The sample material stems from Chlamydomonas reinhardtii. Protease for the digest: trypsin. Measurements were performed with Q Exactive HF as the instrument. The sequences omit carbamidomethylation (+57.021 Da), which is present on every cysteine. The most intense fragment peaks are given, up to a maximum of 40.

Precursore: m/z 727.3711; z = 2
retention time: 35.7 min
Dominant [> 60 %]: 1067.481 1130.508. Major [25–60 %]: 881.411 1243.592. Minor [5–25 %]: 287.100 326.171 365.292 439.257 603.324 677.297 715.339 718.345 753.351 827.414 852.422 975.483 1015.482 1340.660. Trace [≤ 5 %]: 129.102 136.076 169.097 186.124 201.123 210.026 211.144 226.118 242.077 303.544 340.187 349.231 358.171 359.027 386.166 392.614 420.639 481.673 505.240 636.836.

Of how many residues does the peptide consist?
Residues: 12.

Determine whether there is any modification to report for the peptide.
No modifications to list.

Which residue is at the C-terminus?
That is arginine (R).

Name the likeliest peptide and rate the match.
IPIDYVNTAYER (prob. 0.99)

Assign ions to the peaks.
* 1130.508 = y9
* 1243.592 = y10
* 1015.482 = y8
* 852.422 = y7
* 1340.660 = y11
* 753.351 = y6
* 326.171 = PID internal
* 439.257 = b4
* 211.144 = b2
* 136.076 = immonium Y

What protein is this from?
Enoyl reductase (ER) domain-containing protein (CHLRE_03g207550v5, A0A2K3DYW6), residues 402 to 413; it is shared, with other genes numbering 1.

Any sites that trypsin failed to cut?
No missed sites.